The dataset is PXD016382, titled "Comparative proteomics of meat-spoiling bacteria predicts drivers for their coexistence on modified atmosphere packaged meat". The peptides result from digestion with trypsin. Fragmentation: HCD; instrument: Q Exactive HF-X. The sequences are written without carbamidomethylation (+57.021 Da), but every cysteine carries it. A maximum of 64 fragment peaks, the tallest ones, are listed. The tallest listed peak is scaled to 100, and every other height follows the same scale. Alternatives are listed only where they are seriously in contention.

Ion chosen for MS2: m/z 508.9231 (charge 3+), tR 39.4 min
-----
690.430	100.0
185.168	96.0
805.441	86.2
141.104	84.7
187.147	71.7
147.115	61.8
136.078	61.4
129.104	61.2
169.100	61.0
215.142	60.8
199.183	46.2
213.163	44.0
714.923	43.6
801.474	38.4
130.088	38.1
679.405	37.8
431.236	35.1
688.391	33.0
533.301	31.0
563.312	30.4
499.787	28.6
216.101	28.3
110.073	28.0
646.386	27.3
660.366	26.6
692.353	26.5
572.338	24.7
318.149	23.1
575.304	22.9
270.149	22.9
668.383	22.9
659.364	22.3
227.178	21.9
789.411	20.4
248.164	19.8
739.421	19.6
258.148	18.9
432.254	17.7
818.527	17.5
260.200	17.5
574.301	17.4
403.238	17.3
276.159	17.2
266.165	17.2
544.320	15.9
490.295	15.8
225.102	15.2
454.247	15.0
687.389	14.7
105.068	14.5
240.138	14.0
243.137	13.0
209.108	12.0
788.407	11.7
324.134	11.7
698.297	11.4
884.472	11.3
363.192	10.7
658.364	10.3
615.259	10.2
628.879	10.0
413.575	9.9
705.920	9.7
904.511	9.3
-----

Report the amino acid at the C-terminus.
K, lysine.

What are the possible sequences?
AHDYQTYLTGVEK - 99%

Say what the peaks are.
y1 147.115, y2 276.159, y4 432.254, y5 533.301, y6 646.386, b2 209.108, b3 324.134, b5 615.259, y1-H2O 129.104, y1-NH3 130.088, y2-H2O 258.148, b6-H2O 698.297, immonium H 110.073, immonium Y 136.078

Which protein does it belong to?
TIGR01212 family radical SAM protein (MX635_13470, A0AAW8RD70, Carnobacterium divergens), residues 171 to 183; it is shared, with other genes numbering 1.